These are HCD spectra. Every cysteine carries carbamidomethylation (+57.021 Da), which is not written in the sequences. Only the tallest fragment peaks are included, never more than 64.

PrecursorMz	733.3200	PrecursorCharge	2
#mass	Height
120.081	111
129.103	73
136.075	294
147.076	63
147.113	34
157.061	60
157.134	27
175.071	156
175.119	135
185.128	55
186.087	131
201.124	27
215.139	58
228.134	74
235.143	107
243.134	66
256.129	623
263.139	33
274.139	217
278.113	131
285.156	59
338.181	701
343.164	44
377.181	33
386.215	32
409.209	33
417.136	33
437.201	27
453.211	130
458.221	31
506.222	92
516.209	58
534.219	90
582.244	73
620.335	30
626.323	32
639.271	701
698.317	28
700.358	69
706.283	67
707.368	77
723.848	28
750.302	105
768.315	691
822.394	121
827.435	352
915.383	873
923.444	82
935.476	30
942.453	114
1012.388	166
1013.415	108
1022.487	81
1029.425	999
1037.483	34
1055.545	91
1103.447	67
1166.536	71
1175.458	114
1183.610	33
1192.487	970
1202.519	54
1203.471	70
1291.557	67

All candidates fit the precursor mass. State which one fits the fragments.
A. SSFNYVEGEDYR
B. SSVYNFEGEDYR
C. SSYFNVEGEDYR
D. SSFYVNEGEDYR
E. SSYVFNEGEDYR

SSVYNFEGEDYR, option B.

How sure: very strong
Annotation:
  120.081 immonium F
  136.075 immonium Y
  147.076 a2
  157.061 b2-18
  175.071 b2
  175.119 y1
  235.143 internal VY-28
  256.129 b3-18
  263.139 internal VY
  274.139 b3
  278.113 internal YN
  338.181 y2
  377.181 internal VYN
  409.209 a4
  437.201 b4
  453.211 y3
  534.219 b5-17
  639.271 y5
  698.317 b6
  750.302 y6-18
  768.315 y6
  915.383 y7
  1013.415 b9
  1029.425 y8
  1175.458 y9-17
  1192.487 y9
  1291.557 y10